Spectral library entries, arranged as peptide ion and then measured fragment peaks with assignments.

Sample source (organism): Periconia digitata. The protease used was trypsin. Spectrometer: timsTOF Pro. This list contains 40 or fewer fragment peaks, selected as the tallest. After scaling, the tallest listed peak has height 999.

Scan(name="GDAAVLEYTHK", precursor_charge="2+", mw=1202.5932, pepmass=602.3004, Mz=[242.143, 244.095, 284.196, 298.131, 315.132, 385.213, 396.187, 414.193, 481.260, 499.282, 507.244, 516.271, 548.276, 551.308, 562.785, 564.279, 566.954, 575.290, 584.786, 593.290, 610.274, 626.297, 644.295, 649.334, 659.304, 677.324, 685.358, 761.382, 772.398, 790.403, 874.443, 889.475, 903.460, 942.479, 960.509, 1030.535, 1039.478, 1146.565, 1204.598, 1289.606], RelativeIntensity=[19, 30, 17, 19, 85, 95, 27, 114, 45, 25, 22, 40, 186, 40, 20, 29, 26, 35, 20, 17, 21, 36, 65, 27, 80, 344, 18, 49, 18, 999, 22, 576, 20, 20, 259, 27, 28, 26, 438, 17], ann=["", "b3", "AVL internal", "", "b4", "y3", "b5-H2O", "b5", "", "", "LEYT internal", "y9++", "y4", "", "", "", "", "", "", "parent-H2O++", "", "", "", "", "y5-H2O", "y5", "", "", "y6-H2O", "y6", "", "y7", "", "y8-H2O", "y8", "", "b10-H2O", "y10", "", ""])
Confidence: 0.99